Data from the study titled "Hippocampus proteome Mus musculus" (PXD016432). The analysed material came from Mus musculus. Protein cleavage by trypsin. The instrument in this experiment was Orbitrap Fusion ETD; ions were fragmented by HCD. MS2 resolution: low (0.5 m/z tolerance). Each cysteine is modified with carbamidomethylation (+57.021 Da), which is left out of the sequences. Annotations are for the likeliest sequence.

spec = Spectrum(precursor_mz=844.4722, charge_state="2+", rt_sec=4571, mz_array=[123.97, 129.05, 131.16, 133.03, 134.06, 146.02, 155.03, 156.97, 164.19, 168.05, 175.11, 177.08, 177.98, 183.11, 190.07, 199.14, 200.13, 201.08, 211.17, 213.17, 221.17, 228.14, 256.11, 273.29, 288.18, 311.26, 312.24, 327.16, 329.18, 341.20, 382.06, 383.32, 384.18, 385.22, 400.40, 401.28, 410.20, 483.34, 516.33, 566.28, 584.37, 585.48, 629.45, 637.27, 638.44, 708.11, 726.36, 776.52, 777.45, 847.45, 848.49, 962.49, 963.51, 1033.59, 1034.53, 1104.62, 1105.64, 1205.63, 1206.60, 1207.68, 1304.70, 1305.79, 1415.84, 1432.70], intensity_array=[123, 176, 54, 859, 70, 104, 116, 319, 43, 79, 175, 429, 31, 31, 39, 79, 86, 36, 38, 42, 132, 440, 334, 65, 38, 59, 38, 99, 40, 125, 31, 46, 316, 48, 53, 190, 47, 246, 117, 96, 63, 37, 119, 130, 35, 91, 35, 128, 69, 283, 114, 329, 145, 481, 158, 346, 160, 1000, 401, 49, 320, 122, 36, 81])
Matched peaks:
m/z 175.11: y1 +R
m/z 288.18: y2 +I
m/z 401.28: y3 +L
m/z 516.33: y4 +D
m/z 629.45: y5 +L
m/z 776.52: y6 +F
m/z 847.45: y7 +A
m/z 962.49: y8 +D
m/z 1033.59: y9 +A
m/z 1104.62: y10 +A
m/z 1205.63: y11 +T
m/z 1304.70: y12 +V
m/z 1432.70: y13 +Q
m/z 156.97: b1 +[Carbamyl]-I
m/z 256.11: b2 +V
m/z 384.18: b3 +Q
m/z 483.34: b4 +V
m/z 584.37: b5 +T
m/z 726.36: b7 +AA
m/z 383.32: y3-H2O
m/z 1415.84: y13-NH3
m/z 708.11: y13-H2O 2+
m/z 566.28: b5-H2O
m/z 637.27: b6-H2O
m/z 129.05: a1
m/z 228.14: a2
m/z 385.22: b3 iso1
m/z 777.45: y6 iso1
m/z 848.49: y7 iso1
m/z 963.51: y8 iso1
m/z 1034.53: y9 iso1
m/z 1105.64: y10 iso1
m/z 1206.60: y11 iso1
m/z 1305.79: y12 iso1
Putative peptide: [Carbamyl]-IVQVTAADAFLDLIR
Reliability: strong
Formula: C76H126N20O23
Theoretical neutral mass: 1686.9305 Da
Mass error: -0.4 ppm
Explained intensity: 70%
Backbone bonds with an ion: 14 of 14
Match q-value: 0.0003
Protein: Excitatory amino acid transporter 1 (Slc1a3, P56564)
Position in protein: 161-175
Measured neutral mass: 1686.930 Da